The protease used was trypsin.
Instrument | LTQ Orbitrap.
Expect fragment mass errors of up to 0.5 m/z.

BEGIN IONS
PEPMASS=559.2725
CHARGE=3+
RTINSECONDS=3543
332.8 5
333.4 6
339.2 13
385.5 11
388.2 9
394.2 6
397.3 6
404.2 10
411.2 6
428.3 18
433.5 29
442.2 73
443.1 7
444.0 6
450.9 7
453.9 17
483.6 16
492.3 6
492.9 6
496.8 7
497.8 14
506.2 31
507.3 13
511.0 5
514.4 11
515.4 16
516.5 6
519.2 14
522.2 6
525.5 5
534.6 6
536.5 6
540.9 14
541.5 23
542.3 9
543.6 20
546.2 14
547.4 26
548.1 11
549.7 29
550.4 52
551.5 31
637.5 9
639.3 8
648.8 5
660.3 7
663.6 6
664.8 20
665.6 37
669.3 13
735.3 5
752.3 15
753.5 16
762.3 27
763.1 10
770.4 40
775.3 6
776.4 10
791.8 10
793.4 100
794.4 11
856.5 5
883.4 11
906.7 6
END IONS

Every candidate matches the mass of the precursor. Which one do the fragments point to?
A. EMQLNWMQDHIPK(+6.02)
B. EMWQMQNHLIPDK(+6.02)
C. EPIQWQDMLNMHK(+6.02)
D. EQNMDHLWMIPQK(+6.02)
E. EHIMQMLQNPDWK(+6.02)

Candidate E: EHIMQMLQNPDWK(+6.02). Matched ions (b and y): 1 for A, 3 for B, 2 for C, 2 for D and 19 for E.

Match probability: 0.99
Peak labels:
- y2, 339.2
- y6++, 397.3
- b7-H2O++, 433.5
- b7++, 442.2
- y7++, 453.9
- b8++, 506.2
- y8++, 519.2
- b5, 639.3
- y10++, 648.8
- y5, 665.6
- b11++, 669.3
- b12++, 762.3
- b6, 770.4
- y6, 793.4
- y6 isotope, 794.4
- b7, 883.4
- y7, 906.7